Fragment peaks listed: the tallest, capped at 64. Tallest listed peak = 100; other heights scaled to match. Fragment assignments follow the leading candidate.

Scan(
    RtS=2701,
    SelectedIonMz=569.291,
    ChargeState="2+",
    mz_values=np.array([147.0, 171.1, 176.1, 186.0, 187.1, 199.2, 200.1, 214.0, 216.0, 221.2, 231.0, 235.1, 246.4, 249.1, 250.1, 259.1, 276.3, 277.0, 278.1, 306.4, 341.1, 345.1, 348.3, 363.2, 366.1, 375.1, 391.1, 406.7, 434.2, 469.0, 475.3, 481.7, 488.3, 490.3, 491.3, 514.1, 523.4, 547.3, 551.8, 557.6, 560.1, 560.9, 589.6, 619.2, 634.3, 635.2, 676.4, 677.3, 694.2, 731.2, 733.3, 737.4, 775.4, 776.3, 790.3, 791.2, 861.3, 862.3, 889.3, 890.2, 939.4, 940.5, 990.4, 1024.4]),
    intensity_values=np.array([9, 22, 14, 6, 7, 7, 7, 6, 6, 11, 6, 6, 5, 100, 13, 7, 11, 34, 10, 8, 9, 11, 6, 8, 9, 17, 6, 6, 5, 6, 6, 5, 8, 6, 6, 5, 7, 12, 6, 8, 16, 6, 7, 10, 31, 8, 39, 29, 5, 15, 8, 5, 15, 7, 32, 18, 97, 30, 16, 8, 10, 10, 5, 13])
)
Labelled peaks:
| m/z | ion |
|---|---|
| 147.0 | y1 +K |
| 375.1 | y3 +VE |
| 547.3 | y5 +GD |
| 634.3 | y6 +S |
| 733.3 | y7 +V |
| 790.3 | y8 +G |
| 861.3 | y9 +A |
| 1024.4 | y10 +Y |
| 277.0 | b2 +LY |
| 862.3 | b9 |
| 249.1 | a2 |
| 560.1 | precursor-H2O++ |
| 635.2 | y6 isotope |
| 791.2 | y8 isotope |
Suggested sequence: LYAGVSGDVEK
Conf.: 99%
Next best: none found
Modifications: none
Formula: C50H80N12O18
Bond coverage: 9 of 10
Protein match: Dinitrogenase iron-molybdenum cofactor (HMPREF0389_00574, D6GSL6)
Location: 201-211
Protein's organism: Filifactor alocis
Observed mass: 1136.567 Da

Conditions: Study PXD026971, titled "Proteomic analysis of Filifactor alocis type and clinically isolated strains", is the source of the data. Species of origin: Filifactor alocis. Experimental condition: material: cells; medium: fastidious anaerobe agar; time: 3 days; extract: tryptic digest (PreOmics iST). The protein sample was treated with trypsin for digestion. Instrument: Orbitrap Fusion (fragmentation by HCD). Fragment tolerance: 0.5 m/z.